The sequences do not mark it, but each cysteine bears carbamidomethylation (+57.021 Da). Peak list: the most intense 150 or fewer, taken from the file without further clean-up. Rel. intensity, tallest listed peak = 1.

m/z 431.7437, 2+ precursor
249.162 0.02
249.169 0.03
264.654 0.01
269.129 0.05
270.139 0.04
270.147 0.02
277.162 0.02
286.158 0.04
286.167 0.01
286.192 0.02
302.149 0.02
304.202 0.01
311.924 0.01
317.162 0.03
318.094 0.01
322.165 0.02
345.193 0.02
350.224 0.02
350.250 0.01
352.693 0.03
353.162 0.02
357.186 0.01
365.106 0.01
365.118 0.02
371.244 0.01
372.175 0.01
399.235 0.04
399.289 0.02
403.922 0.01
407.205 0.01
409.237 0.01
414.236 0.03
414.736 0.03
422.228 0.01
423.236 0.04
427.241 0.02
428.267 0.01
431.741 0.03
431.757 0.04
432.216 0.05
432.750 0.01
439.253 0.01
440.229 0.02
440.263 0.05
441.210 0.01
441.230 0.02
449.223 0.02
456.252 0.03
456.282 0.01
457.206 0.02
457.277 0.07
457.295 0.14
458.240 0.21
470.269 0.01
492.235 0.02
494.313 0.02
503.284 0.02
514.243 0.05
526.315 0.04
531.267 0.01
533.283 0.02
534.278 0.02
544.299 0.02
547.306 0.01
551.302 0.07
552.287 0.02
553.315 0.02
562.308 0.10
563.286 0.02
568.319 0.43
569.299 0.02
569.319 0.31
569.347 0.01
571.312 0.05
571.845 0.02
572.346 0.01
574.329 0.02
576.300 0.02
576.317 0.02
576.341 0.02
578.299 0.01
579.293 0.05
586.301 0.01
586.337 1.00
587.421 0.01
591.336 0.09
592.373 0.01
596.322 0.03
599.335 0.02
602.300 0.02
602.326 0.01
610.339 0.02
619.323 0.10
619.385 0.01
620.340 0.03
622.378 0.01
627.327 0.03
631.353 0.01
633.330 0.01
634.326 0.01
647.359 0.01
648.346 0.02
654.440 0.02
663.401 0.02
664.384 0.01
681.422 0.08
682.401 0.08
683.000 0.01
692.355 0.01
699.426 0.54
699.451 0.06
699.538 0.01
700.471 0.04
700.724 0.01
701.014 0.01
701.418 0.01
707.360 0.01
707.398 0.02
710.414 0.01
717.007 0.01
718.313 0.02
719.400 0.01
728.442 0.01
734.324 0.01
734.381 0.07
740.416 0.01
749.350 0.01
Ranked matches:
* YIERGPK - 98%
Molecular formula: C39H63N11O11 | Theoretical neutral mass: 861.4709 Da | Mass error: +2.3 ppm | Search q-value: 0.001
Assigned peaks: 249.162 a2, 277.162 b2, 286.158 int ER, 423.236 prec-NH3 2+, 440.229 int ERGP, 457.295 y4, 544.299 b4-H2O, 562.308 b4, 586.337 y5, 591.336 a5, 602.300 b5-NH3, 619.323 b5, 682.401 y6-NH3, 699.426 y6

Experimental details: Organism(s): Arabidopsis thaliana. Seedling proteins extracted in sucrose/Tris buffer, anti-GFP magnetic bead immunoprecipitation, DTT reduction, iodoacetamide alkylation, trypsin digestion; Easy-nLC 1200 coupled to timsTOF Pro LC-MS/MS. Experimental condition: material: seedlings; time: 10 days; extract: anti-GFP immunoprecipitation. The sample was digested using trypsin. Tandem mass spectra were obtained on timsTOF Pro by means of CID fragmentation.